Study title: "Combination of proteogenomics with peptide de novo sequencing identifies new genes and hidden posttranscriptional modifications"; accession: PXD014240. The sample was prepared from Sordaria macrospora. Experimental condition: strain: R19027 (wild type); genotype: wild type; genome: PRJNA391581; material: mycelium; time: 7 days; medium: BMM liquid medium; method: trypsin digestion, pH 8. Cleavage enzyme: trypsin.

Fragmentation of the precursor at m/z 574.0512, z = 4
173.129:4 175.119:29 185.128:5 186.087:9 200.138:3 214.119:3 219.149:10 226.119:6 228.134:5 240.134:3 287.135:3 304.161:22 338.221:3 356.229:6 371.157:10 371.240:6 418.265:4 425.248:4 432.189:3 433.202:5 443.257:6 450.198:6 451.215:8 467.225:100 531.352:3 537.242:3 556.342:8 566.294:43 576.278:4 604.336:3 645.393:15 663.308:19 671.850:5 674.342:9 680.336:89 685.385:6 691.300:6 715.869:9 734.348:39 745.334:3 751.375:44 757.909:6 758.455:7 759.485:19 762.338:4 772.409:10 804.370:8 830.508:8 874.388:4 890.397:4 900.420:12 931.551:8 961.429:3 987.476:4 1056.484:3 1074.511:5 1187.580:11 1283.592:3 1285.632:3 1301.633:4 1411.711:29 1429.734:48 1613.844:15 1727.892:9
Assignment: KNISIEIDRDTGSIANVYER, 99%
Mods: none; Formula: C97H161N29O35; Calculated monoisotopic mass: 2292.1710 Da; Backbone bonds with an ion: 12 of 19; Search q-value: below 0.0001; Protein: Amidohydrolase-related domain-containing protein (SMACR_05765, A0A8S8ZPP5); Residues: 31-50; Organism: Sordaria macrospora
Marked peaks:
173.129 4 none
175.119 29 y1
185.128 5 int(IA)
186.087 9 int(AN)
200.138 3 int(NI-CO)
214.119 3 int(NV)
219.149 10 none
226.119 6 b2-NH3
228.134 5 int(NI)
240.134 3 none
287.135 3 y2-NH3
304.161 22 y2
338.221 3 b3-H2O
356.229 6 b3
371.157 10 none
371.240 6 none
418.265 4 none
425.248 4 b4-H2O
432.189 3 none
433.202 5 none
443.257 6 b4
450.198 6 y3-NH3
451.215 8 none
467.225 100 y3
531.352 3 none
537.242 3 none
556.342 8 b5
566.294 43 y4
576.278 4 none
604.336 3 none
645.393 15 none
663.308 19 y5-NH3
671.850 5 b12++
674.342 9 none
680.336 89 y5
685.385 6 b6
691.300 6 none
715.869 9 none
734.348 39 y6-NH3
745.334 3 none
751.375 44 y6
757.909 6 none
758.455 7 none
759.485 19 none
762.338 4 none
772.409 10 none
804.370 8 none
830.508 8 none
874.388 4 none
890.397 4 none
900.420 12 none
931.551 8 none
961.429 3 none
987.476 4 none
1056.484 3 none
1074.511 5 none
1187.580 11 none
1283.592 3 none
1285.632 3 none
1301.633 4 none
1411.711 29 b13-H2O
1429.734 48 b13
1613.844 15 b15
1727.892 9 b16